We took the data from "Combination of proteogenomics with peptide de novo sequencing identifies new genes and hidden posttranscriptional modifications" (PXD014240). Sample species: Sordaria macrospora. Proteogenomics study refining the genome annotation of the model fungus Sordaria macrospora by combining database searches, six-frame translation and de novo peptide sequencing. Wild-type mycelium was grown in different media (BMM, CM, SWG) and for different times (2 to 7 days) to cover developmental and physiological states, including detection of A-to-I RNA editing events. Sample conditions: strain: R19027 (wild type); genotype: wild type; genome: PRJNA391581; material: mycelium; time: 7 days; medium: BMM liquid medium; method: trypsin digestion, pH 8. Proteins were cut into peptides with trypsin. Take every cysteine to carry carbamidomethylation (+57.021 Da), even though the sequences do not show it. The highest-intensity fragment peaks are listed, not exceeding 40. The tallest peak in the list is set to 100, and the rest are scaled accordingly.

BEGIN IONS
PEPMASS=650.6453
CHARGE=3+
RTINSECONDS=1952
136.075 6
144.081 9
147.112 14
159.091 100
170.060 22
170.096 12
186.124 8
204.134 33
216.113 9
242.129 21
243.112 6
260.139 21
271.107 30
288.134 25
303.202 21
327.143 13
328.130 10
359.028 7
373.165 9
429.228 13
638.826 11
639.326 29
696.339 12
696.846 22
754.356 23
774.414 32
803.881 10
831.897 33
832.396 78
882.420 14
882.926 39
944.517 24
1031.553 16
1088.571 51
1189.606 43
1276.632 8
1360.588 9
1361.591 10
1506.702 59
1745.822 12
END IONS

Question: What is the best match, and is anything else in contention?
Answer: WTGVDDSTGSGIGREEVGK
Reliability: 99%

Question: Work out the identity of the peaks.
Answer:
- 159.091: immonium W
- 1506.702: y15
- 1088.571: y11
- 1189.606: y12
- 204.134: y2
- 831.897: y17++
- 774.414: y7
- 288.134: b2
- 944.517: y9
- 260.139: a2
- 303.202: y3
- 1031.553: y10
- 147.112: y1
- 882.420: y18++
- 327.143: b3-H2O
- 1745.822: y18-H2O
- 696.339: y14++
- 638.826: y13++
- 1276.632: y13
- 186.124: y2-H2O

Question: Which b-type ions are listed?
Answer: b2.

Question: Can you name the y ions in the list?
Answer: y1, y2, y3, y7, y9, y10, y11, y12, y13, y14, y15, y17 and y18.